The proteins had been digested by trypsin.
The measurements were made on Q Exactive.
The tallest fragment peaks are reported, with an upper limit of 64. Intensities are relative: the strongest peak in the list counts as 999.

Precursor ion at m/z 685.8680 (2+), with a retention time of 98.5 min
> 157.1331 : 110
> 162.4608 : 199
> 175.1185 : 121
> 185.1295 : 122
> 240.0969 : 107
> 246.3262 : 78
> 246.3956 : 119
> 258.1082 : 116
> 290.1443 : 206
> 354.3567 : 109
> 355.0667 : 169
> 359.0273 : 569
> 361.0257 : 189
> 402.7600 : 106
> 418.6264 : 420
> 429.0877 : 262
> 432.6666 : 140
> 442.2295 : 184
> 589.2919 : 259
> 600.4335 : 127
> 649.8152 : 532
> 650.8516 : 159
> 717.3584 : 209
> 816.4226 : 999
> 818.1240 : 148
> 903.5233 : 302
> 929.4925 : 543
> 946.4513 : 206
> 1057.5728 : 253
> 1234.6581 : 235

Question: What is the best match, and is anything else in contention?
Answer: ALEQIVQLADDR
P(correct): 99%
Next best: n/a

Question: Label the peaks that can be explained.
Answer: 175.1185 = y_1+, 290.1443 = y_2+, 589.2919 = y_5+, 717.3584 = y_6+, 816.4226 = y_7+, 929.4925 = y_8+, 1057.5728 = y_9+, 185.1295 = b_2+, 442.2295 = b_4+, 157.1331 = a_2+, 240.0969 = EQ-H2O internal, 258.1082 = EQ internal

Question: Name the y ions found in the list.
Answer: y1, y2, y5, y6, y7, y8 and y9.

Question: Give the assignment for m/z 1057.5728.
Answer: The annotation at m/z 1057.5728 is y_9+, which stands for the last 9 residues (QIVQLADDR), charge 1+.